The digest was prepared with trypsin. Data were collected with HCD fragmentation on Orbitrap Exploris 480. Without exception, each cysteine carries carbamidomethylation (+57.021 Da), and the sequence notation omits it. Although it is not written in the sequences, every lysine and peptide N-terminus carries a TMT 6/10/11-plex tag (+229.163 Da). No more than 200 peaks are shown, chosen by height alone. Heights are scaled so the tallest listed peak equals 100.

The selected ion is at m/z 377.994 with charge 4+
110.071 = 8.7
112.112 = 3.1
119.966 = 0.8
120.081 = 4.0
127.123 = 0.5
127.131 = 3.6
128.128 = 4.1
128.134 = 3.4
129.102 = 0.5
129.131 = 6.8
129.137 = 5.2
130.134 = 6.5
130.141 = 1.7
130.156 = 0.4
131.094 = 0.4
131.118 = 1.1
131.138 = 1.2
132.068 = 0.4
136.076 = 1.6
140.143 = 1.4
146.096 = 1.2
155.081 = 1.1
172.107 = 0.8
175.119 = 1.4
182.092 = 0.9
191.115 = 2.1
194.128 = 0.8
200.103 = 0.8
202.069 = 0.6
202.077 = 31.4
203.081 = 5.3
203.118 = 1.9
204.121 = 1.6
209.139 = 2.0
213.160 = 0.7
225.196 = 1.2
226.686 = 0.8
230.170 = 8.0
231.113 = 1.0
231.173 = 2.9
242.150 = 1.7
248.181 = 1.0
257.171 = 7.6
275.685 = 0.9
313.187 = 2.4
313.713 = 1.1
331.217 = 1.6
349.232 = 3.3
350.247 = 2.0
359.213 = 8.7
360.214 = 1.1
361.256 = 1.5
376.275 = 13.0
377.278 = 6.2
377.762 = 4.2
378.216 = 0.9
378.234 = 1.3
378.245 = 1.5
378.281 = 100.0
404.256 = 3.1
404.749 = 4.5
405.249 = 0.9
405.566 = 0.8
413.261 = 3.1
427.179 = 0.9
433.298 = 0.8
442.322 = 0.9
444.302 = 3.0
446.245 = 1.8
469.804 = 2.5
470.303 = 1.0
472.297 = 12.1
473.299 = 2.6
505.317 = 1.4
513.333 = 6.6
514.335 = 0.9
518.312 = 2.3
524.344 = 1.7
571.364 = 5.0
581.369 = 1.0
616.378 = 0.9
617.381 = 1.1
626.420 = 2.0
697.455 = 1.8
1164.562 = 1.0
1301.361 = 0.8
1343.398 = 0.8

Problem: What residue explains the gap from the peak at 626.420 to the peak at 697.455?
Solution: The spacing comes out at 71.035. That corresponds to alanine (A), residue mass 71.037.

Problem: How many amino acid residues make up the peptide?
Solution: 9 residues.

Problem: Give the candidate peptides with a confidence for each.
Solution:
1) ELVIQALHK, probability 99%

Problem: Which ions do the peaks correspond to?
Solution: 110.071 [Imm-H], 127.123 [reporter], 127.131 [reporter], 128.128 [reporter], 128.134 [reporter], 129.131 [reporter], 129.137 [reporter], 130.134 [reporter], 130.141 [reporter], 131.138 [reporter], 172.107 [internal-QA-CO], 200.103 [internal-QA], 213.160 [internal-LV], 230.170 [whole tag], 231.173 [whole tag M+1], 242.150 [internal-IQ], 257.171 [y_2++], 313.187 [internal-IQA], 313.713 [y_3++], 331.217 [a_1], 349.232 [y_4++], 359.213 [b_1], 360.214 [b_1 M+1], 376.275 [y_1], 377.278 [y_1 M+1], 404.749 [y_5-NH3++], 405.249 [y_5-NH3++ M+1], 413.261 [y_5++], 444.302 [a_2], 469.804 [y_6++], 470.303 [y_6++ M+1], 472.297 [b_2], 473.299 [b_2 M+1], 513.333 [y_2], 514.335 [y_2 M+1], 571.364 [b_3], 626.420 [y_3], 697.455 [y_4]

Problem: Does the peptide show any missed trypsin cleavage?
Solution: The peptide contains none.

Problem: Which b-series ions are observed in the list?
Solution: b1, b2 and b3.

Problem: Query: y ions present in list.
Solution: y1, y2, y3, y4, y5 and y6.

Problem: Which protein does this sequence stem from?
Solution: Ribonuclease R (rnr, A0AAD0YXZ3, Chryseobacterium indologenes), residues 53 to 61.